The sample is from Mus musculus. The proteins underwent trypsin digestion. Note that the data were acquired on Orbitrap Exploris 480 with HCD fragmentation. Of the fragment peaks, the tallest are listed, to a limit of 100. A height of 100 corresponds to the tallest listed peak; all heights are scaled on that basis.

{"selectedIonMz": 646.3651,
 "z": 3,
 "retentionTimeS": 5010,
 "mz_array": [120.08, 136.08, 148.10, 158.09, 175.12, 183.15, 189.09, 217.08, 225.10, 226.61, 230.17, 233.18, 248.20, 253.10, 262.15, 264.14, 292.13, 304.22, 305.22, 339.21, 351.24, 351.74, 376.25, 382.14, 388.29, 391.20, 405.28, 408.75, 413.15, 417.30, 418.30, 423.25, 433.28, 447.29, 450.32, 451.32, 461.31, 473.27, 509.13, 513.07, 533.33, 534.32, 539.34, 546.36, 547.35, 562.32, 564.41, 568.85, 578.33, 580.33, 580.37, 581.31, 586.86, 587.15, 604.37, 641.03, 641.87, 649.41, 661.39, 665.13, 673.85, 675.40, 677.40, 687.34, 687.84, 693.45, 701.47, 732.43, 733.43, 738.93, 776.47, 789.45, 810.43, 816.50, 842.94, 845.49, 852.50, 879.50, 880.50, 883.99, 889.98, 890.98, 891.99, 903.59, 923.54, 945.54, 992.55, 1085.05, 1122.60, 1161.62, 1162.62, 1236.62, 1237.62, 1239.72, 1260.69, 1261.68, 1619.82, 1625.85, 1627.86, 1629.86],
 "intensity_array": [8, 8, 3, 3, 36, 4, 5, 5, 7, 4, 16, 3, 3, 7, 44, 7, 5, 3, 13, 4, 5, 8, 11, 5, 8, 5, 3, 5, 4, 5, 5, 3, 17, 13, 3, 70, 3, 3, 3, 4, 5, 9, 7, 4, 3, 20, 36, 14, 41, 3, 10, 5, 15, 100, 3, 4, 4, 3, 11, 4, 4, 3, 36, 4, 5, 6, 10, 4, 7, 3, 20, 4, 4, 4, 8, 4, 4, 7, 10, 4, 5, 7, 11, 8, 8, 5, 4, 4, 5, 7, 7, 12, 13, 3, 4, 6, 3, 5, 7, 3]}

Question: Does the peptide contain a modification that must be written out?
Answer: Yes, list a TMTpro tag on the N-terminus and a TMTpro tag on K12.

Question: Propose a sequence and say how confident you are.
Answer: [TMTpro]-AAMVVSEEDHLK[TMTpro] (very strong)

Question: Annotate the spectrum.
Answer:
305.22	whole tag
351.24	y3++
376.25	b1+
382.14	EDH internal
408.75	y4++
447.29	b2+
451.32	y1+
473.27	y5++
564.41	y2+
578.33	b3+
581.31	y7++
649.41	a4+
677.40	b4+
687.34	b10++
687.84	b10++ 13C
701.47	y3+
776.47	b5+
816.50	y4+
845.49	b6-H2O+
945.54	y5+
992.55	b7+
1161.62	y7+
1162.62	y7+ 13C
1236.62	b9+
1237.62	b9+ 13C
1260.69	y8+
1261.68	y8+ 13C